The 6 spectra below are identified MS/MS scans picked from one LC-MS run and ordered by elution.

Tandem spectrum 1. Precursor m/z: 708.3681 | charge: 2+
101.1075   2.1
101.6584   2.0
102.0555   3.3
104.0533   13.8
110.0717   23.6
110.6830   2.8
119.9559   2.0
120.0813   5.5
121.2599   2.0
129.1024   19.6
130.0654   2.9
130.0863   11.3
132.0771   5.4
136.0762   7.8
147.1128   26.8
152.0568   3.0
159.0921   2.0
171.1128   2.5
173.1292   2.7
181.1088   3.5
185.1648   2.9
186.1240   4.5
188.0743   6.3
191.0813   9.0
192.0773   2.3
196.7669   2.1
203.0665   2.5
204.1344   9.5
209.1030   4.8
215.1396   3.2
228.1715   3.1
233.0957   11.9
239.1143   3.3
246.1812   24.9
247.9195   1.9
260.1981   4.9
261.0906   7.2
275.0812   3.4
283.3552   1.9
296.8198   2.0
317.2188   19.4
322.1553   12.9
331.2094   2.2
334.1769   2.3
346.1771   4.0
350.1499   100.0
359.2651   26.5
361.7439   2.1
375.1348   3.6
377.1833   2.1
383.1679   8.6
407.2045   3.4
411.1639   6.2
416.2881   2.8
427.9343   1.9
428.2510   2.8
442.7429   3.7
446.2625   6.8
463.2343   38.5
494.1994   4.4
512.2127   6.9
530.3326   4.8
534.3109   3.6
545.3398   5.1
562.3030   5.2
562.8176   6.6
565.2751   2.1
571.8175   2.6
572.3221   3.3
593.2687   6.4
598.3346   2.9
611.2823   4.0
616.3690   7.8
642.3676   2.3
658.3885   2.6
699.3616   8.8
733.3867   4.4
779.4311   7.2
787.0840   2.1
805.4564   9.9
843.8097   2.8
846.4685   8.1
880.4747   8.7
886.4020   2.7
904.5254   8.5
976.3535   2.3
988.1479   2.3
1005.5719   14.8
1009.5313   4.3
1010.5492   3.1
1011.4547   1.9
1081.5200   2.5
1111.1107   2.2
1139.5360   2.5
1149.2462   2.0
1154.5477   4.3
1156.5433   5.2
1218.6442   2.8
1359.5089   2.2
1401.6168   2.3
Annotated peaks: 147.1128 y1, 260.1981 y2, 317.2188 y3, 416.2881 y4, 530.3326 y5, 658.3885 y6, 805.4564 y7, 904.5254 y8, 1005.5719 y9, 571.8175 y10 2+, 203.0665 b2, 411.1639 b4, 512.2127 b5, 611.2823 b6, 886.4020 b8, 1156.5433 b11, 129.1024 y1-H2O, 130.0863 y1-NH3, 562.8176 y10-H2O 2+, 598.3346 y11-H2O 2+, 494.1994 b5-H2O, 593.2687 b6-H2O, 1081.5200 b10-H2O, 383.1679 a4, 699.3616 parent-H2O 2+, 101.1075 K immonium, 110.0717 H immonium, 120.0813 F immonium, 572.3221 y10 2+ isotope
Suggested sequence: SDAHTVFQNVGLK, probability 0.99
Mods: none
Chemical formula: C62H98N18O20
Mass error: +0.8 ppm
Explained intensity: 33%

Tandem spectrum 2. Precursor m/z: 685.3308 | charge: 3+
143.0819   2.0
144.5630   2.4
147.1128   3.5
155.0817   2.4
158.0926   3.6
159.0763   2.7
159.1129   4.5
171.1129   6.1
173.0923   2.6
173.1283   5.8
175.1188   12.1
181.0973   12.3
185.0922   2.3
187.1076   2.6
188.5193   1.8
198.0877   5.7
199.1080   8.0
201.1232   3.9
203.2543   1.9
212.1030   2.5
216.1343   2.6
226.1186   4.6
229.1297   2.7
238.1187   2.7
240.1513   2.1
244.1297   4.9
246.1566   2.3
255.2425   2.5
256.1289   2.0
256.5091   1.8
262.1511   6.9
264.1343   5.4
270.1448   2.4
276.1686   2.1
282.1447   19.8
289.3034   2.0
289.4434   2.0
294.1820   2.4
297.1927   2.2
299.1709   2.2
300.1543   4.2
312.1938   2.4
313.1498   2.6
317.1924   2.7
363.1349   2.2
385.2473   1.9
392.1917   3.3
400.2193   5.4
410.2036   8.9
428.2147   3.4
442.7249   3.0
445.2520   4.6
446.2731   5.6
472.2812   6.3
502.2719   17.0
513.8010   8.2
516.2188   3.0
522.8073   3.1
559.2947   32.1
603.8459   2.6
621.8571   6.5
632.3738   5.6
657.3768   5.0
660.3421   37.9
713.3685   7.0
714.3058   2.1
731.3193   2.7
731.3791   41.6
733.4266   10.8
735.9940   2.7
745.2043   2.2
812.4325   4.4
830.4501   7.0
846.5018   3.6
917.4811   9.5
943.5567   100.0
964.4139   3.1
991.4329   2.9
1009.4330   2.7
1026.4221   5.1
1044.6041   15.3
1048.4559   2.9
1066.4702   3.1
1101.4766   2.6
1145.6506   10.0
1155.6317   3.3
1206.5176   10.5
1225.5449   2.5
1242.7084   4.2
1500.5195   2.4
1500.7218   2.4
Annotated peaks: 175.1188 y1, 246.1566 y2, 317.1924 y3, 445.2520 y5, 502.2719 y6, 559.2947 y7, 660.3421 y8, 731.3791 y9, 830.4501 y10, 917.4811 y11, 201.1232 b2, 1009.4330 b12, 1066.4702 b13, 158.0926 y1-NH3, 229.1297 y2-NH3, 713.3685 y9-H2O, 812.4325 y10-H2O, 270.1448 b3-H2O, 991.4329 b12-H2O, 1048.4559 b13-H2O, 1206.5176 b15-H2O, 173.1283 a2, 363.1349 internal SSGM
Suggested sequence: LSSGMGSGFGGAGASVATGGGAAAR, probability 0.99
Mods: none
Chemical formula: C83H136N28O31S
Mass error: +2.9 ppm
Explained intensity: 36%
Probably co-isolated: GAPTTPLTSVAVTR/2 at m/z 685.88, with 226.1186 b3, 276.1686 y2, 428.2147 b5, 446.2731 y4, 632.3738 y6, 846.5018 y8, 943.5567 y9, 1044.6041 y10, 1145.6506 y11, 1242.7084 y12

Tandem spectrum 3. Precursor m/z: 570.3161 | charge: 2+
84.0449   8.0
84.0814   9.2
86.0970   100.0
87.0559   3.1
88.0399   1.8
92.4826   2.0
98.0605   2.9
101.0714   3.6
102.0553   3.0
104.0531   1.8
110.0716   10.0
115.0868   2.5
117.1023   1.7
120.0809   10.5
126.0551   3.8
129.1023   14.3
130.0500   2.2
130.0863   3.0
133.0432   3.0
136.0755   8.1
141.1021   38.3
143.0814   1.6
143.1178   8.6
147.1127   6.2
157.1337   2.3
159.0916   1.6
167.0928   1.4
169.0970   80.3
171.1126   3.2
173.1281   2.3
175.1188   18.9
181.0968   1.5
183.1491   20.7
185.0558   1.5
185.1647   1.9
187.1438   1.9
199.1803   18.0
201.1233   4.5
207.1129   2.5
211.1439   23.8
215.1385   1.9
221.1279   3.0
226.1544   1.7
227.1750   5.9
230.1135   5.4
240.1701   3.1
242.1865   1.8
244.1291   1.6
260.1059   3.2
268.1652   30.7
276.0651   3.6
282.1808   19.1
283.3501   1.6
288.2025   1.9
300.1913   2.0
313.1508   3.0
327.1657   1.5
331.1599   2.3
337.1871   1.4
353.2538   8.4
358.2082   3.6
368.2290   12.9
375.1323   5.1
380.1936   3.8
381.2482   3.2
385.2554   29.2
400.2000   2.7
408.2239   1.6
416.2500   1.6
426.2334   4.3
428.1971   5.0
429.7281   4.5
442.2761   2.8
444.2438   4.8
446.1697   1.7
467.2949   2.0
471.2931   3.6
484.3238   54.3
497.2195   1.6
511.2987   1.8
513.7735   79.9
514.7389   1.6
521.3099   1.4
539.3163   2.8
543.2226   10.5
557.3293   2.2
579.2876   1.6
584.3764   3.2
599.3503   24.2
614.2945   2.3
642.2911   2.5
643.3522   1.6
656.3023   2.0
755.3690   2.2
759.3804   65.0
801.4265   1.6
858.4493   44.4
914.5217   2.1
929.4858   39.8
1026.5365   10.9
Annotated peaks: 175.1188 y1, 288.2025 y2, 385.2554 y3, 484.3238 y4, 599.3503 y5, 759.3804 y6, 380.1936 y6 2+, 858.4493 y7, 429.7281 y7 2+, 929.4858 y8, 1026.5365 y9, 513.7735 y9 2+, 211.1439 b2, 282.1808 b3, 381.2482 b4, 656.3023 b6, 755.3690 b7, 368.2290 y3-NH3, 467.2949 y4-NH3, 183.1491 a2, 353.2538 a4, 141.1021 internal PA-CO, 143.1178 internal AV-CO, 169.0970 internal PA, 171.1126 internal AV, 260.1059 internal VC(+57.02), 268.1652 internal PAV, 276.0651 internal C(+57.02)D, 375.1323 internal VC(+57.02)D, 428.1971 internal PAVC(+57.02), 446.1697 internal AVC(+57.02)D, 543.2226 internal PAVC(+57.02)D, 642.2911 internal PAVC(+57.02)DV, 86.0970 L/I immonium, 88.0399 D immonium, 133.0432 C(cam) immonium
Suggested sequence: IPAVC(+57.02)DVPLR, probability 0.99
Mods: carbamidomethylation on C5
Chemical formula: C50H86N14O14S
Mass error: +0.7 ppm
Explained intensity: 78%

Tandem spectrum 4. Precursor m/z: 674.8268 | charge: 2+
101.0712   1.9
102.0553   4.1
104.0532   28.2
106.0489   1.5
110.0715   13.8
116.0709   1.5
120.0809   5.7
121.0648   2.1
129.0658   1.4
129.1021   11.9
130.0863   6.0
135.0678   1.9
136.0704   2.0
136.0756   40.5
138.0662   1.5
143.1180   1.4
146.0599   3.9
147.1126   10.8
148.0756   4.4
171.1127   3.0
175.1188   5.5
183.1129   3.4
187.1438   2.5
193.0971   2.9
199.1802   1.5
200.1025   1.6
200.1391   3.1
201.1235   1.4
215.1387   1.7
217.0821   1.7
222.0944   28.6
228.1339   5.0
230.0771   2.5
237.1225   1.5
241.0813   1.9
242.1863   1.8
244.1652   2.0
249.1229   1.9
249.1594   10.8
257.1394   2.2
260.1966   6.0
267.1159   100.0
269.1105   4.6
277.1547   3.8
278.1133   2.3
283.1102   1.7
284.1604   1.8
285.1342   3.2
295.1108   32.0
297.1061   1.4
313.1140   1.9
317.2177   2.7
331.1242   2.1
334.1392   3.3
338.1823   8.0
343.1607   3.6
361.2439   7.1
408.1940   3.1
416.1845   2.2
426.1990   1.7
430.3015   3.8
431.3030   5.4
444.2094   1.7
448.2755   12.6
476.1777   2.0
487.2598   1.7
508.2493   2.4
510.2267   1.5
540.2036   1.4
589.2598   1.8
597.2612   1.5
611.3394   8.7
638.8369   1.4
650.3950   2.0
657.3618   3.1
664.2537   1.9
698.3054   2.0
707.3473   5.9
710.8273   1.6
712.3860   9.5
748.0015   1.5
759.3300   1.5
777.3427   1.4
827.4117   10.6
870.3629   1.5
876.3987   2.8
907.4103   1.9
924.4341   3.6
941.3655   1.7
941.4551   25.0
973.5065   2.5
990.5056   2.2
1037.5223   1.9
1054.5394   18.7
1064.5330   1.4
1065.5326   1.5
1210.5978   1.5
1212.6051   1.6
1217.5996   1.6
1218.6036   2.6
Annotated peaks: 147.1126 y1, 260.1966 y2, 361.2439 y3, 448.2755 y4, 611.3394 y5, 712.3860 y6, 827.4117 y7, 941.4551 y8, 1054.5394 y9, 1217.5996 y10, 295.1108 b2, 408.1940 b3, 129.1021 y1-H2O, 130.0863 y1-NH3, 242.1863 y2-H2O, 924.4341 y8-NH3, 1037.5223 y9-NH3, 267.1159 a2, 187.1438 internal TL-CO, 200.1391 internal LN-CO, 215.1387 internal TL, 217.0821 internal DT, 228.1339 internal LN, 230.0771 internal ND, 249.1594 internal YL-CO, 277.1547 internal YL, 313.1140 internal NDT-H2O, 331.1242 internal NDT, 343.1607 internal LND, 444.2094 internal LNDT, 104.0532 M immonium, 136.0756 Y immonium
Suggested sequence: MYLNDTYSTLK, probability 0.99
Mods: none
Chemical formula: C60H93N13O20S
Mass error: +0.7 ppm
Explained intensity: 65%

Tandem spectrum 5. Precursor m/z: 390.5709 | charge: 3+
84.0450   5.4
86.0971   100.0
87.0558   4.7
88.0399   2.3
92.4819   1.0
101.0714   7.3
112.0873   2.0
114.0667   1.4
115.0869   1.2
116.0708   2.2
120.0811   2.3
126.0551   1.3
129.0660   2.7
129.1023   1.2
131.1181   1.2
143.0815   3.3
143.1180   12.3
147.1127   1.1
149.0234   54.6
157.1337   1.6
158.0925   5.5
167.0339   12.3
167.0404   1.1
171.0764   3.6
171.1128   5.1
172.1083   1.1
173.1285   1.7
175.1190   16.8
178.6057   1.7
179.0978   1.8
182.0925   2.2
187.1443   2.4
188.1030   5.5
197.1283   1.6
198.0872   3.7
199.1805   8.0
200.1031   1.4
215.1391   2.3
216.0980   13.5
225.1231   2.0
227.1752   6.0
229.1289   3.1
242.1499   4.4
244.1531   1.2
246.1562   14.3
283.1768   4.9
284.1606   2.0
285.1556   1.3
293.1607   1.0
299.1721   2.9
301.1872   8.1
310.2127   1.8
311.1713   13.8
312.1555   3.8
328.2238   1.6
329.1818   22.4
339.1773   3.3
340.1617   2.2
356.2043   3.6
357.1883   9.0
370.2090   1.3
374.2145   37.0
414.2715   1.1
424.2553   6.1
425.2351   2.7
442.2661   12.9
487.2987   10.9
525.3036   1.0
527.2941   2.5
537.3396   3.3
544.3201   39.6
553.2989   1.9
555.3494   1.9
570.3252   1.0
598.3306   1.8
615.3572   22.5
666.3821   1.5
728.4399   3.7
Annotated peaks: 175.1190 y1, 246.1562 y2, 374.2145 y3, 487.2987 y4, 244.1531 y4 2+, 544.3201 y5, 615.3572 y6, 728.4399 y7, 216.0980 b2, 329.1818 b3, 442.2661 b4, 555.3494 b5, 158.0925 y1-NH3, 229.1289 y2-NH3, 356.2043 y3-H2O, 357.1883 y3-NH3, 179.0978 y3-NH3 2+, 527.2941 y5-NH3, 598.3306 y6-NH3, 198.0872 b2-H2O, 311.1713 b3-H2O, 312.1555 b3-NH3, 424.2553 b4-H2O, 425.2351 b4-NH3, 537.3396 b5-H2O, 666.3821 b7-NH3, 87.0558 a1, 188.1030 a2, 301.1872 a3, 414.2715 a4, 129.0660 internal AG, 143.1180 internal GL-CO, 171.1128 internal GL, 172.1083 internal QA-CO, 187.1443 internal TL-CO, 197.1283 internal TL-H2O, 199.1805 internal LL-CO, 200.1031 internal QA, 215.1391 internal TL, 227.1752 internal LL, 242.1499 internal LQ, 299.1721 internal GLQ, 310.2127 internal TLL-H2O, 328.2238 internal TLL, 370.2090 internal AGLQ, 84.0450 Q-NH3 immonium, 86.0971 L/I immonium, 101.0714 Q immonium, 112.0873 R-NH3 immonium
Suggested sequence: NTLLIAGLQAR, probability 0.99
Mods: none
Chemical formula: C51H92N16O15
Mass error: -1.7 ppm
Explained intensity: 79%

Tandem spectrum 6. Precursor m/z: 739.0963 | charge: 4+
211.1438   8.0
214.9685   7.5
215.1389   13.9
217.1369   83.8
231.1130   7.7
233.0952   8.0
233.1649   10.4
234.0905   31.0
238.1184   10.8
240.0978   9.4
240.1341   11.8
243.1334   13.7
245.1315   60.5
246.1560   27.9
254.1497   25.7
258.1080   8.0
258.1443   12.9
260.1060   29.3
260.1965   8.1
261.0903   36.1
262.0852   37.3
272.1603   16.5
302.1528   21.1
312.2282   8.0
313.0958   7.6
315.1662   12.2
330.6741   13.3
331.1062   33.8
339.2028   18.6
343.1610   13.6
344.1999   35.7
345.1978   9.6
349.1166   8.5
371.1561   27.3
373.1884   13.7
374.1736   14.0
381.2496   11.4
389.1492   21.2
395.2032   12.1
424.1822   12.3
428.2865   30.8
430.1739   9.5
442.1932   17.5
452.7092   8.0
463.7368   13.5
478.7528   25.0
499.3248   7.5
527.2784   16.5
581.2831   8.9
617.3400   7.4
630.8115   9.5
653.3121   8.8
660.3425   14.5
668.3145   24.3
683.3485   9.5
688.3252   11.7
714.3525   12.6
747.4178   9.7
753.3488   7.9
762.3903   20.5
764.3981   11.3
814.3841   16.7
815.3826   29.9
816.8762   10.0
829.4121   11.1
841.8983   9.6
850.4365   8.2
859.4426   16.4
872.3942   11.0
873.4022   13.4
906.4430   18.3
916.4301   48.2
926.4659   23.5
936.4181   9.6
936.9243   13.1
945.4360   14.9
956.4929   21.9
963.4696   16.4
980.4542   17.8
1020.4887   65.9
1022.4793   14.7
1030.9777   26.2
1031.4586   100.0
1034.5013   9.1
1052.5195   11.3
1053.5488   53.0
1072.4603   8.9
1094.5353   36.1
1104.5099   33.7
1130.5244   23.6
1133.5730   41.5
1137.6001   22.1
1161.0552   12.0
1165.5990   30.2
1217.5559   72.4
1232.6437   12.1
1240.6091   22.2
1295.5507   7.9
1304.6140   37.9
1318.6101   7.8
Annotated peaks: 246.1560 y2, 660.3425 y5, 330.6741 y5 2+, 452.7092 y7 2+, 630.8115 y10 2+, 688.3252 y11 2+, 816.8762 y13 2+, 980.4542 y16 2+, 1030.9777 y17 2+, 1104.5099 y18 2+, 1161.0552 y19 2+, 245.1315 b2, 302.1528 b3, 373.1884 b4, 872.3942 y14-NH3 2+, 936.4181 y15-NH3 2+, 217.1369 a2, 345.1978 a4, 260.1060 internal MGA, 374.1736 internal MEI, 389.1492 internal GAME, 936.9243 y15-NH3 2+ isotope
Suggested sequence: LMGAMEIFTAQQQEDIKDEDEREAR, probability 0.99
Mods: none
Chemical formula: C122H197N35O46S2
Mass error: -1.1 ppm
Explained intensity: 23%

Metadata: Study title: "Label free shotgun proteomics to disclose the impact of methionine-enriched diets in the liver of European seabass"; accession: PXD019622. The origin of the sample is Dicentrarchus labrax. The sample: material: liver; time: 85 days of feeding. Digestion of the proteins employed trypsin. Instrument: Q Exactive.